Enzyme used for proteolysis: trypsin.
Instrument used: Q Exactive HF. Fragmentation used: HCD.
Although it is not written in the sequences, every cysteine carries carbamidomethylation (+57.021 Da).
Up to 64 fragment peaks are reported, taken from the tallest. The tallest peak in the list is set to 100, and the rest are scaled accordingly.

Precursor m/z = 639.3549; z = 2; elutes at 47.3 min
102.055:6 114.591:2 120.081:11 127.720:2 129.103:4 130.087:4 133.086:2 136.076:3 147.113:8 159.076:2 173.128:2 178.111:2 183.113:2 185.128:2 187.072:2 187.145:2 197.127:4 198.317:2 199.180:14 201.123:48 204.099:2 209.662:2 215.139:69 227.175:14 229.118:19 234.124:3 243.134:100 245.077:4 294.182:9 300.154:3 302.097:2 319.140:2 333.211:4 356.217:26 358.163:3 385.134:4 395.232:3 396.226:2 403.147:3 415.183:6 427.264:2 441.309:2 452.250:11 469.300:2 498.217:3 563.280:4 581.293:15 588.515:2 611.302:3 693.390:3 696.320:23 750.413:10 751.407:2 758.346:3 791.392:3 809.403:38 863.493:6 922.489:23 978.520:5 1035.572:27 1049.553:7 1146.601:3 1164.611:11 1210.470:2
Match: IELLIDEGTFK
Chance of being right: 99%
Modified residues: none
Elemental formula: C59H96N12O19
Monoisotopic mass: 1276.6915 Da
Precursor error: +3.0 ppm
Bond coverage: 10 of 10
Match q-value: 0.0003
Annotated peaks:
  102.06 immonium E
  120.08 immonium F
  129.10 y1-18
  130.09 y1-17
  147.11 y1
  159.08 internal GT
  187.07 internal EG
  199.18 internal LL-28
  201.12 internal ID-28
  215.14 a2
  227.18 internal LL
  229.12 internal ID
  243.13 b2
  245.08 internal DE
  294.18 y2
  302.10 internal DEG
  356.22 b3
  358.16 internal IDE
  395.23 y3
  403.15 internal DEGT
  415.18 internal IDEG
  441.31 a4
  452.25 y4
  469.30 b4
  563.28 y5-18
  581.29 y5
  696.32 y6
  791.39 y7-18
  809.40 y7
  922.49 y8
  1035.57 y9
  1146.60 y10-18
  1164.61 y10